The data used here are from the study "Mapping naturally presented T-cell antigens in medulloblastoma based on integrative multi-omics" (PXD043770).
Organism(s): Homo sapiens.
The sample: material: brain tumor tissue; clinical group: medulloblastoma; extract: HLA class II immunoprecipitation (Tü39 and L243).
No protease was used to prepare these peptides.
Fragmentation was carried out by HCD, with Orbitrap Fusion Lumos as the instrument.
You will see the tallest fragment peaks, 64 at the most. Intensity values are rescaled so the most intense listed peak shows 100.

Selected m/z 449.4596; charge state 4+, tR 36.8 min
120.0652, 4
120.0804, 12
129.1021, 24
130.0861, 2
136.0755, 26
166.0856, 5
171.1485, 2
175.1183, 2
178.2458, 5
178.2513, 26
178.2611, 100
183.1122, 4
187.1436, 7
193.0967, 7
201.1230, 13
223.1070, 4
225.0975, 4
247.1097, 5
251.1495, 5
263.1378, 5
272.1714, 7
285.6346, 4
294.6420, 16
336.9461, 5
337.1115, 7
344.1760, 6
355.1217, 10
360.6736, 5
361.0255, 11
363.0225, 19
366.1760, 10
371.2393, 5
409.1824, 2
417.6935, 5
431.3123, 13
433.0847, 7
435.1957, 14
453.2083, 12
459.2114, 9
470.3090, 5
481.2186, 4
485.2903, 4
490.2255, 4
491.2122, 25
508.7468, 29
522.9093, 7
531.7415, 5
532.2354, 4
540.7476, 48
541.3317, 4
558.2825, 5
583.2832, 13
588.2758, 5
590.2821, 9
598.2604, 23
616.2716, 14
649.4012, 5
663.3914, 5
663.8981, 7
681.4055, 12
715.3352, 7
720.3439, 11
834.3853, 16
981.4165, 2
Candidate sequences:
  DLHSYVVM(+15.99)NHGRSYT (very high, 99%)
PTMs: oxidation on M8
Monoisotopic mass: 1793.8155 Da
Precursor error: -3.5 ppm
Backbone bonds with an ion: 10 of 14
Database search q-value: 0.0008
Protein match: Nidogen-1 (NID1, P14543)
Residues whose order the peaks leave open: D1-L2, G11-Y14
Peak labels: y1 at 120.0652, imm(Y) at 136.0755, a2 at 201.1230, int(HS) at 225.0975, int(VM(+15.99)) at 247.1097, int(LH) at 251.1495, int(YV) at 263.1378, y6++ at 360.6736, b3 at 366.1760, y7-NH3++ at 409.1824, y7++ at 417.6935, b4-H2O at 435.1957, b4 at 453.2083, y8-CH4SO++ at 459.2114, b8++ at 481.2186, y8++ at 491.2122, y9-CH4SO++ at 508.7468, y13+++ at 522.9093, y9-H2O++ at 531.7415, y9-NH3++ at 532.2354, y9++ at 540.7476, y10-CH4SO++ at 558.2825, y5 at 583.2832, a5 at 588.2758, y10++ at 590.2821, b5-H2O at 598.2604, b5 at 616.2716, b6 at 715.3352, y6 at 720.3439, y7 at 834.3853, y8 at 981.4165